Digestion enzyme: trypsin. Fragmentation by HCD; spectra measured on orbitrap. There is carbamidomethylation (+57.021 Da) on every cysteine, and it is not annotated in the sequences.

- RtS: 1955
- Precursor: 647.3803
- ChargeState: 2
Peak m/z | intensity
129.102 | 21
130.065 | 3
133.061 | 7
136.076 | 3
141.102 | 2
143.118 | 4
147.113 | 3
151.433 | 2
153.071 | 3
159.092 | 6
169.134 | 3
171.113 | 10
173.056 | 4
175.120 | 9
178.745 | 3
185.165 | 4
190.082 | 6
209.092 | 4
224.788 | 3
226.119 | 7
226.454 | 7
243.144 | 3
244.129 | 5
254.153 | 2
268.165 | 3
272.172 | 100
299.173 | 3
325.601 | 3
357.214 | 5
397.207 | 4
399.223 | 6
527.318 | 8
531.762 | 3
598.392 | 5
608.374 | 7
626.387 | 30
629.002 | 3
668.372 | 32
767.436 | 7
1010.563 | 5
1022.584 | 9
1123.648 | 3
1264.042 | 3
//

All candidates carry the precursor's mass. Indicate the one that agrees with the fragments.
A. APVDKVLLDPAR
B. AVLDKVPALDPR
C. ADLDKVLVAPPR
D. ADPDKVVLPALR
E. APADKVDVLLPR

Which one? B, AVLDKVPALDPR.

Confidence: very high, 99%
Identified fragments:
ion	m/z
a(2)	143.118
b(2)	171.113
y(1)	175.120
int. DK	244.129
int. VPA	268.165
y(2)	272.172
int. LDK	357.214
int. PALD	397.207
b(4)	399.223
b(5)	527.318
a(6)	598.392
b(6)-H2O	608.374
b(6)	626.387
y(6)	668.372
y(7)	767.436
y(9)	1010.563
b(10)	1022.584
y(10)	1123.648